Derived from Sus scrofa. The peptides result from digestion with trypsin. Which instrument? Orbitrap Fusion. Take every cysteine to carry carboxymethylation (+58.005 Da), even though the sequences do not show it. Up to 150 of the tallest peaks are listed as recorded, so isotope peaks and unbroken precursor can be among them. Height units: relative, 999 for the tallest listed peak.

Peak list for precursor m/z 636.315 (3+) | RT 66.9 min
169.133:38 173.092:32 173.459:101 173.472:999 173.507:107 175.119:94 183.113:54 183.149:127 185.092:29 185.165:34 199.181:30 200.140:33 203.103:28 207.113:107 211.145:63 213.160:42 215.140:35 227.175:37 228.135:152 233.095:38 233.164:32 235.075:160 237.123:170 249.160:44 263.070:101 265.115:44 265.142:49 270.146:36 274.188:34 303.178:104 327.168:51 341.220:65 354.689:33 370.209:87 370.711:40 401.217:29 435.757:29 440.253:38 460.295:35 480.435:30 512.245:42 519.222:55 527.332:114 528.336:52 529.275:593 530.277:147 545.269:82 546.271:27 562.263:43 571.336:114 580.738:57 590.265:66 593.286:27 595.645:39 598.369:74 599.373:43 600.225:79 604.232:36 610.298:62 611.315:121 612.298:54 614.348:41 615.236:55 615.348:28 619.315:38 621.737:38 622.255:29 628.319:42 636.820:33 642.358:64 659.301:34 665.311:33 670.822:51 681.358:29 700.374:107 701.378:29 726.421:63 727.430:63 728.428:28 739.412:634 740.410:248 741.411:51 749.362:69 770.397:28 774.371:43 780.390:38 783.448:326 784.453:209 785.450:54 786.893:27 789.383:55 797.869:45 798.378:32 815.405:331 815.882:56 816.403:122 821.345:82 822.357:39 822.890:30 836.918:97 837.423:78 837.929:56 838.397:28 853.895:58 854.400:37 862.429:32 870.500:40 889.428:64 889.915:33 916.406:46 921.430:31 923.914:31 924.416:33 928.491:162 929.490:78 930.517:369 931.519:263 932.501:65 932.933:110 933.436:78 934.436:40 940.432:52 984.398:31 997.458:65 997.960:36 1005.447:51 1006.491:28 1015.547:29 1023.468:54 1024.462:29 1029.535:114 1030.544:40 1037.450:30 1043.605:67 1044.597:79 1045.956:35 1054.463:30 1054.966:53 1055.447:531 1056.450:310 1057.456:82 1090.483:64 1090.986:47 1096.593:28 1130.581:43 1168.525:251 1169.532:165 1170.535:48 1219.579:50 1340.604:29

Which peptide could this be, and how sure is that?
AYTGREFDDLPLPEQR [99%]

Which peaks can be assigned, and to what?
175.119 y1; 207.113 a2; 265.142 y4^2; 303.178 y2; 370.209 y6^2; 370.711 y6^2+i; 512.245 y4-NH3; 519.222 b9-H2O^2; 529.275 y4; 530.277 y4+i; 642.358 y5; 739.412 y6; 740.410 y6+i; 741.411 y6+2i; 836.918 y14^2; 837.423 y14^2+i; 837.929 y14^2+2i; 1055.447 b9; 1056.450 b9+i; 1057.456 b9+2i; 1168.525 b10; 1169.532 b10+i; 1170.535 b10+2i

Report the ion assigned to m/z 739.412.
That peak, m/z 739.412, is y6: the last 6 residues (PLPEQR), charge 1+.

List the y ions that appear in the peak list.
y1, y2, y4, y5, y6 and y14.

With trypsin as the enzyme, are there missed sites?
Uncut after R5; total 1.

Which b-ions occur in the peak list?
b9 and b10.